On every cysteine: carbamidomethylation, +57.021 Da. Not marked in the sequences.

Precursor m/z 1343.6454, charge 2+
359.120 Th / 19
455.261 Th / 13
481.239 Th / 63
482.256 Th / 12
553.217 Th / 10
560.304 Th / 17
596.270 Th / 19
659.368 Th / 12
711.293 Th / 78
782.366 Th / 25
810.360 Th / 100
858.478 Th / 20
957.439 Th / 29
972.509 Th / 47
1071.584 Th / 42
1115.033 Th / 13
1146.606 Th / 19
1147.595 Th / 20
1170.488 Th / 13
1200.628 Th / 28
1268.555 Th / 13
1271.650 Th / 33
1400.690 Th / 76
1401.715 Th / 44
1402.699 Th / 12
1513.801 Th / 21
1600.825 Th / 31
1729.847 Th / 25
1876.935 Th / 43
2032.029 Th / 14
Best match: [-17.0265]-QGLAQDDVFESIEAEVNAQVDQAVK
Match confidence: firm
Other possibilities: nothing close
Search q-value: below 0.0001
Residues whose order the peaks leave open: Q1-Q5, A18-Q19, D21-K25
Assigned peaks: 560.304: y5, 659.368: y6, 858.478: y8, 972.509: y9, 1071.584: y10, 1200.628: y11, 1271.650: y12, 1400.690: y13, 1513.801: y14, 1600.825: y15, 1729.847: y16, 1876.935: y17, 481.239: b5, 596.270: b6, 711.293: b7, 810.360: b8, 957.439: b9, 1268.555: b12-H2O, 782.366: a8, 359.120: internal QDD

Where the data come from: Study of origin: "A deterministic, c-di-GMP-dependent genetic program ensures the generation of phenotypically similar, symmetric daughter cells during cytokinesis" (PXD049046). Organism(s): Myxococcus xanthus. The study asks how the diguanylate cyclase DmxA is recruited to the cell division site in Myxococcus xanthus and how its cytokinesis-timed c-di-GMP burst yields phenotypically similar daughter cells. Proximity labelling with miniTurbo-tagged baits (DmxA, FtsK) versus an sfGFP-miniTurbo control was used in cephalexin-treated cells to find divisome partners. The sample: material: cells; treatment: biotin 100 µM and cephalexin 35 µg/ml; time: 4 h; medium: 1% CTT liquid medium; extract: streptavidin enrichment of biotinylated proteins, on-bead tryptic digest. Enzyme: trypsin. The fragmentation method was HCD, and the measurements were made on Orbitrap Exploris 480.